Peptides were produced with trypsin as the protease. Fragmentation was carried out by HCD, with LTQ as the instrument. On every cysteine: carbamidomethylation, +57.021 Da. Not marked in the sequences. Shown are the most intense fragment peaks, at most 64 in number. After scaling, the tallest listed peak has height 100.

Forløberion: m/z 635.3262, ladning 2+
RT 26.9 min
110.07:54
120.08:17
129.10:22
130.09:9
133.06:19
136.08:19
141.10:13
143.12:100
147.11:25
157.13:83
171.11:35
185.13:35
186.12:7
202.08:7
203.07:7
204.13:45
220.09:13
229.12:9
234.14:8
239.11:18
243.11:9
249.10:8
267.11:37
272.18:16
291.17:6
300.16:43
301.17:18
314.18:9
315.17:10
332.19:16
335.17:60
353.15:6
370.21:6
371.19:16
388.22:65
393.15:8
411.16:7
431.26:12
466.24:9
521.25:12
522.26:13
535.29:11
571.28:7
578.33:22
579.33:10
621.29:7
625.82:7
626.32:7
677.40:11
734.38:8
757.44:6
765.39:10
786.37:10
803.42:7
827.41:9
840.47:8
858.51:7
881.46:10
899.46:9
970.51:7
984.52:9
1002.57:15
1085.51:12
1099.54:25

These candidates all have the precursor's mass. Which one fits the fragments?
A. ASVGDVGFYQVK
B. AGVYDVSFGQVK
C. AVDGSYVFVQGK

C
Ion types: b and y; matched: 3 for A, 3 for B and 10 for C.

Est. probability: 99%
Peak assignments:
a2: 143.12
y2: 204.13
b2: 171.11
y10: 1099.54
y1: 147.11
y5: 578.33
y1-H2O: 129.10
immonium Y: 136.08
immonium F: 120.08
y3: 332.19
y4: 431.26
y6: 677.40
y3-NH3: 315.17
y1-NH3: 130.09
y9: 984.52
y3-H2O: 314.18
y7: 840.47
y2-H2O: 186.12
precursor-H2O²⁺: 626.32
Further peaks fit a co-eluting peptide: HEGSPLLFPGSK, charge 2, m/z 634.84; its peaks: y2 234.14, b2 267.11, y3 291.17, y4 388.22, b4 411.16, y5 535.29, b6 621.29, b7 734.38, y8 858.51, b8 881.46, y10 1002.57